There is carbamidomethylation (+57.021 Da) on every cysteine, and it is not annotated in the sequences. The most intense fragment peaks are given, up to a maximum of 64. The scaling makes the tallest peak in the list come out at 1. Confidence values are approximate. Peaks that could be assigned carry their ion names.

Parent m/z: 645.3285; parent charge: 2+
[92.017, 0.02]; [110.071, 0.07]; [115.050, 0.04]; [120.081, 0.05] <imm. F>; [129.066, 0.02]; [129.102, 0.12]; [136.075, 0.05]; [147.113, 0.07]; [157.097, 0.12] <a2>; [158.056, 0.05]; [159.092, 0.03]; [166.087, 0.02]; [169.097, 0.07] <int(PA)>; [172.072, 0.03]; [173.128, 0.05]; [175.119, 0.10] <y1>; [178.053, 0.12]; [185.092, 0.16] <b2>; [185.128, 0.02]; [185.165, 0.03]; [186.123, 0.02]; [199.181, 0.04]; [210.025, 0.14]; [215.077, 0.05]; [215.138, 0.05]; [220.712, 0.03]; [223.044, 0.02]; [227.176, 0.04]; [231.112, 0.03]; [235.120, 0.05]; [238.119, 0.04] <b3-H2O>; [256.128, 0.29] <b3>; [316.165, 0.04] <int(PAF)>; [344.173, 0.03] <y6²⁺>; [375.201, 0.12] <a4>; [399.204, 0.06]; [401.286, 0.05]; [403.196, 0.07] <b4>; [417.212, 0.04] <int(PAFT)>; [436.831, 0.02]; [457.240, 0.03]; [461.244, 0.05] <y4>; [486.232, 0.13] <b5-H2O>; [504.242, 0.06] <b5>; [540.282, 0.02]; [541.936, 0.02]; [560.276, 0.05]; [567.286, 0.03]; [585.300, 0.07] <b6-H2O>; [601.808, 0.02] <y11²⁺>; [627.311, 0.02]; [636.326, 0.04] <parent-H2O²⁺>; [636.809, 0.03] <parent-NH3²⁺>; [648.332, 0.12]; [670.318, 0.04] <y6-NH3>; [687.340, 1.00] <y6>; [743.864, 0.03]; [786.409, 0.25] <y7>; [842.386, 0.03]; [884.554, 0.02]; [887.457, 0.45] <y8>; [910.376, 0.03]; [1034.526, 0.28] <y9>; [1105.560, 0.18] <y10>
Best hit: SPAFTVPESAQR, very strong
Mods: none
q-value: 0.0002
Precursor neutral mass: 1288.642 Da
Residues the ladder does not order: P7-E8, S9-Q11

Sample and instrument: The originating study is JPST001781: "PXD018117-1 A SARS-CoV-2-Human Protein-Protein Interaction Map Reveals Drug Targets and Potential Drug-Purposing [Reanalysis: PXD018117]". Digestion: trypsin. Instrument used: Q Exactive Plus.